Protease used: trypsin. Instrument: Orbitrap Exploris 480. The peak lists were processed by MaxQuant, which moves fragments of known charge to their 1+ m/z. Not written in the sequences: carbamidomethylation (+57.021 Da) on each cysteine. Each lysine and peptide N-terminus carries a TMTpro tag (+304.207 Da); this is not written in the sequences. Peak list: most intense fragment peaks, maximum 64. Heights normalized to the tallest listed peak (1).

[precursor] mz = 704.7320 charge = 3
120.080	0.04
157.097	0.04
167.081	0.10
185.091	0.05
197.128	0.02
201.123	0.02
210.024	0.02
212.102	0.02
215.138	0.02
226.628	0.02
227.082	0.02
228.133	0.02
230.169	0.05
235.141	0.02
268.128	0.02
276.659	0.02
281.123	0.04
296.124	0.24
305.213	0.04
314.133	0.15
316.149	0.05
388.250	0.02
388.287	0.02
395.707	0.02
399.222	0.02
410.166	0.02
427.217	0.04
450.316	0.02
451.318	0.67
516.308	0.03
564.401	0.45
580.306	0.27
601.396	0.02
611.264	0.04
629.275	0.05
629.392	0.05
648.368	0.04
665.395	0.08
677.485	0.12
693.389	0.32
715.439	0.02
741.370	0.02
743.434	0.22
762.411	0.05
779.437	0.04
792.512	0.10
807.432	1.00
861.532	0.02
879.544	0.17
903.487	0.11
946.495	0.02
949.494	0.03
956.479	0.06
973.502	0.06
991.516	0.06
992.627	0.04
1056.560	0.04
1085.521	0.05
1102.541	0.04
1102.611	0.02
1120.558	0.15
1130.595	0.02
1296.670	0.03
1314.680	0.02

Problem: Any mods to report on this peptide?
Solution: Yes, it has oxidation on M1.

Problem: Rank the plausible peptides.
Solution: M(ox)QLNPSEISDLIK
Match confidence: 99%

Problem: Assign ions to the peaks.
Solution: 157.097 internal PS-CO, 167.081 internal PS-H2O, 185.091 internal PS, 201.123 internal IS, 212.102 internal NP, 228.133 internal LN, 296.124 internal PSE-H2O, 305.213 intact tag, 314.133 internal PSE, 316.149 internal ISD, 388.250 y4-NH3++, 427.217 internal PSEI, 451.318 y1+, 516.308 b2-CH4SO+, 564.401 y2+, 580.306 b2+, 629.275 internal PSEISD, 629.392 b3-CH4SO+, 665.395 a3+, 677.485 y3+, 693.389 b3+, 743.434 b4-CH4SO+, 779.437 a4+, 792.512 y4+, 807.432 b4+, 861.532 y5-H2O+, 879.544 y5+, 973.502 b6-H2O+, 991.516 b6+, 992.627 y6+, 1056.560 b7-CH4SO+, 1102.541 b7-H2O+, 1120.558 b7+

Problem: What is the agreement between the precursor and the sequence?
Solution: -2.4 ppm, based on a calculated m/z of 704.7337.

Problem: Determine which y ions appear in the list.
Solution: y1, y2, y3, y4, y5 and y6.

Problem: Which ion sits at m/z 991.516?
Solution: What appears at m/z 991.516 is b6+, namely the first 6 residues (MQLNPS), charge 1+.